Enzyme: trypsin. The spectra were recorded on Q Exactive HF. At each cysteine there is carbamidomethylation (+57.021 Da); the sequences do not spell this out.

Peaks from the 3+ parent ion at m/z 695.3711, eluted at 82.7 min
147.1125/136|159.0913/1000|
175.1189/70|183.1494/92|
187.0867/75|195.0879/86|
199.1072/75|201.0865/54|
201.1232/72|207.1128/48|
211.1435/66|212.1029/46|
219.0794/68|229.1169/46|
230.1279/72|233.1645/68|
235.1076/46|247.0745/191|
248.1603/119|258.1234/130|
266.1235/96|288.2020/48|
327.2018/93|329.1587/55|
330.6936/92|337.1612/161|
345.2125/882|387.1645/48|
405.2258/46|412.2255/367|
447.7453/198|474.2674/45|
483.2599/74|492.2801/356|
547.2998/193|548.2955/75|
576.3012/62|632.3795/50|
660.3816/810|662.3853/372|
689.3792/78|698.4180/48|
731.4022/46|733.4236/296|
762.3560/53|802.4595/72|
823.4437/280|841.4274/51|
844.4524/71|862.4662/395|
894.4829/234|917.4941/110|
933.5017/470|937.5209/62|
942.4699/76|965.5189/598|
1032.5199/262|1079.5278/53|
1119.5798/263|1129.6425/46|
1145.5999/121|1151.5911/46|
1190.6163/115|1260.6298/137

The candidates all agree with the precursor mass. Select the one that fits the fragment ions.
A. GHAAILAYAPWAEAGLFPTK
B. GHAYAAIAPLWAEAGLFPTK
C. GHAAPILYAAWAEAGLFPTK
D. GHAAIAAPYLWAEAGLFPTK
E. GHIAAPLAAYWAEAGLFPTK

Best fit: C
The counts of b and y ions that match are 16 for A, 15 for B, 24 for C, 17 for D and 18 for E.

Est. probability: 0.99
Interpreted peaks:
147.1125 y1
159.0913 Imm-W
183.1494 int PI-CO
195.0879 b2
199.1072 int PT
201.0865 int AE
207.1128 int YA-CO
211.1435 int PI
230.1279 int AW-CO
235.1076 int YA
248.1603 y2
258.1234 int AW
266.1235 b3
327.2018 y3-H2O
329.1587 int AAW
330.6936 b7 2+
337.1612 b4
345.2125 y3
387.1645 int WAE
412.2255 b8 2+
447.7453 b9 2+
474.2674 y4-H2O
483.2599 b10 2+
492.2801 y4
547.2998 b6
576.3012 b11 2+
660.3816 b7
662.3853 y6
733.4236 y7
823.4437 b8
844.4524 y8-H2O
862.4662 y8
894.4829 b9
933.5017 y9
937.5209 a10
965.5189 b10
1119.5798 y10
1151.5911 b11
1190.6163 y11
Probable co-eluting peptide: MDIDDLNSLLDK (2+, m/z 696.34): b2 247.0745, y6 689.3792, y7 802.4595, y8 917.4941, y9 1032.5199, y10 1145.5999, y11 1260.6298